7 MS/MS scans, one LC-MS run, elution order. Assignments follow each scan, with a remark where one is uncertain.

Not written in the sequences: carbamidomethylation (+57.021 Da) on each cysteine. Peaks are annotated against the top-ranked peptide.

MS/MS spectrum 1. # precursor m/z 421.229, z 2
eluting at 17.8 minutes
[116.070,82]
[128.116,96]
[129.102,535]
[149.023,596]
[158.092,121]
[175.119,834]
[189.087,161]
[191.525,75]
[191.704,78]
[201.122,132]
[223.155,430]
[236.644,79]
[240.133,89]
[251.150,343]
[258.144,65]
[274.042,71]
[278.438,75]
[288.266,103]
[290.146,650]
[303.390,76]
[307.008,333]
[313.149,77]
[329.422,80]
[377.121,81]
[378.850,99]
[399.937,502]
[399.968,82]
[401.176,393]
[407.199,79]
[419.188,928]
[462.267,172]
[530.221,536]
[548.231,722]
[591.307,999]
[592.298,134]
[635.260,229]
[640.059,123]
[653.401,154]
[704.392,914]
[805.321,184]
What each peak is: 591.307 (y5) | 704.392 (y6) | 175.119 (y1) | 223.155 (a2) | 251.150 (b2) | 158.092 (y1-17)
Putative peptide: HLSDTLR
Est. probability: 40%

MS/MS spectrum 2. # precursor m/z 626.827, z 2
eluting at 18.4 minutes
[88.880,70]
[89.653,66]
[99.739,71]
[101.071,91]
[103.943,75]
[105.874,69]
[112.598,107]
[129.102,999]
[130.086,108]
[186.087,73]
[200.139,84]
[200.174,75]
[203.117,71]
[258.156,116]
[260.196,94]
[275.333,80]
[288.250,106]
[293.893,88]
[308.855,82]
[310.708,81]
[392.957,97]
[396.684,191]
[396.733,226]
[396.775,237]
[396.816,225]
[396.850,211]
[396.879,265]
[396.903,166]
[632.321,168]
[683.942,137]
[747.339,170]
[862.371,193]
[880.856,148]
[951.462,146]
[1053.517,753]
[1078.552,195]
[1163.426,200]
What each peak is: no ion series assigned
Putative peptide: none found

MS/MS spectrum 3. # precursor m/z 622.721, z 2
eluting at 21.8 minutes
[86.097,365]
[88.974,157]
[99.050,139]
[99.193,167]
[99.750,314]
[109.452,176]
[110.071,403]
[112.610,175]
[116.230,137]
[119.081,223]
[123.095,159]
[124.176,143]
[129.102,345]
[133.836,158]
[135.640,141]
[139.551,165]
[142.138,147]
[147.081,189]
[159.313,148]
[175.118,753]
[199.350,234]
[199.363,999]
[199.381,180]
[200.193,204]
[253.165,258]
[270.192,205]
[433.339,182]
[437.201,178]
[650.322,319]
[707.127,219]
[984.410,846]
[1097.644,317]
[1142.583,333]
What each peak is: no ion series assigned
Putative peptide: no reliable match

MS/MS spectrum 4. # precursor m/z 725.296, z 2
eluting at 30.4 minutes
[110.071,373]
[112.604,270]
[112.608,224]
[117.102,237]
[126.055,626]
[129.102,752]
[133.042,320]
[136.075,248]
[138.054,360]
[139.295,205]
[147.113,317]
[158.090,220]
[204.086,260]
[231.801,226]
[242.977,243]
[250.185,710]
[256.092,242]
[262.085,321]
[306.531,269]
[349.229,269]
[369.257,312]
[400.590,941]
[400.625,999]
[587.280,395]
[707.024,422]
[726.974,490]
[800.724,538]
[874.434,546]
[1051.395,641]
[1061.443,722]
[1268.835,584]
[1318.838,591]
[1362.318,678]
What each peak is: 129.102 (y1-18) | 1061.443 (y8) | 587.280 (y4) | 133.042 (imm(C(cam))) | 147.113 (y1) | 136.075 (imm(Y))
Putative peptide: VCEDTEEYNYK
Est. probability: 65%

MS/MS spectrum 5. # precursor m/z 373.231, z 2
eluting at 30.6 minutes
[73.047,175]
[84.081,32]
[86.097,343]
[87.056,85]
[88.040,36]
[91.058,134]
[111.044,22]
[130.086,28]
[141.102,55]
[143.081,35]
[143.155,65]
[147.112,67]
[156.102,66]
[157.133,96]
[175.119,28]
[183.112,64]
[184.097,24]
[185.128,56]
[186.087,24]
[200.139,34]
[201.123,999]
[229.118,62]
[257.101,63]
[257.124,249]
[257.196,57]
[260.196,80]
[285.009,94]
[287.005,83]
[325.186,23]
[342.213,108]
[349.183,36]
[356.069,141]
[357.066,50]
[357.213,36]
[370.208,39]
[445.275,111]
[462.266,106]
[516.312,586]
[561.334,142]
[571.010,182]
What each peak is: 86.097 (imm(L/I)) | 561.334 (y5) | 462.266 (y4) | 157.133 (a2) | 185.128 (b2) | 349.183 (y3) | 175.119 (y1)
Putative peptide: ALVLSSR
Est. probability: 65%

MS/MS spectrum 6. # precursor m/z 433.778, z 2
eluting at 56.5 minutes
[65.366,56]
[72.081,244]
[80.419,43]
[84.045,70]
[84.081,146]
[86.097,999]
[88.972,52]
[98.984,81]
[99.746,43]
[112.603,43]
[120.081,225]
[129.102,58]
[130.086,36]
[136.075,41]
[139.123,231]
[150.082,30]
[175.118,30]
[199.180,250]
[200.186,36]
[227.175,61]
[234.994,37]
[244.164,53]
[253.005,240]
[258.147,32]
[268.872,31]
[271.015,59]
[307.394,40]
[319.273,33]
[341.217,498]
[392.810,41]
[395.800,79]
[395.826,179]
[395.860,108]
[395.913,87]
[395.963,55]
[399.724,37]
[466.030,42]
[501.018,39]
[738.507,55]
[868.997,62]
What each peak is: no ion series assigned
Putative peptide: not identified

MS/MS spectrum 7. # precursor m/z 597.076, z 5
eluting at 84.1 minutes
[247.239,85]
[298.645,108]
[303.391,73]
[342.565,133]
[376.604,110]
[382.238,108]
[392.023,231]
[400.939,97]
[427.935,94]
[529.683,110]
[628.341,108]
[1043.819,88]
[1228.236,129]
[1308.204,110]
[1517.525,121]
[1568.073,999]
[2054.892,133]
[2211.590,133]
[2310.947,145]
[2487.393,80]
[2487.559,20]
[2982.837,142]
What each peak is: no ion series assigned
Putative peptide: unidentified

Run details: The origin of the sample is Schistosoma mansoni. For digestion, trypsin was used. Note that the instrument was Q Exactive HF.